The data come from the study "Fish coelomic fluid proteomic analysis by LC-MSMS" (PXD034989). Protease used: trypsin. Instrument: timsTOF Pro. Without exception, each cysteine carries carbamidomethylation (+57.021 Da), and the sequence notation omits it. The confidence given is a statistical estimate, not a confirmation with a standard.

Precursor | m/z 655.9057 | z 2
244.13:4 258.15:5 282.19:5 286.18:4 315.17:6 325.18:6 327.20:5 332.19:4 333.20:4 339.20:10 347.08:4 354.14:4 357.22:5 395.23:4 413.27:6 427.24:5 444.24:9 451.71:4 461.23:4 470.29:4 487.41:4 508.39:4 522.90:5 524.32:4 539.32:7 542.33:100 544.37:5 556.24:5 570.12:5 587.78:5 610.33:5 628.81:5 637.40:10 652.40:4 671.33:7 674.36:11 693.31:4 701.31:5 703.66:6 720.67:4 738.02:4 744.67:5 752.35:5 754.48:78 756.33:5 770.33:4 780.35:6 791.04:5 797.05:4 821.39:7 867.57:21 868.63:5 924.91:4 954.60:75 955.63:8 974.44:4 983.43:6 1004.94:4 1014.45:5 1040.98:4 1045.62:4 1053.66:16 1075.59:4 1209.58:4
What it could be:
- TGVVSIVLPIQGK | 0.99
PTMs: none
Elemental formula: C60H107N15O17
Precursor error: -0.1 ppm
Cleavages seen: 6 of 12
Neutral mass: 1309.797 Da
Peaks accounted for:
m/z 332.19: y3
m/z 542.33: y5
m/z 754.48: y7
m/z 867.57: y8
m/z 954.60: y9
m/z 1053.66: y10
m/z 258.15: b3
m/z 357.22: b4
m/z 444.24: b5
m/z 315.17: y3-NH3
m/z 339.20: b4-H2O
m/z 539.32: b6-H2O
m/z 286.18: int(VVS)
m/z 413.27: int(SIVL)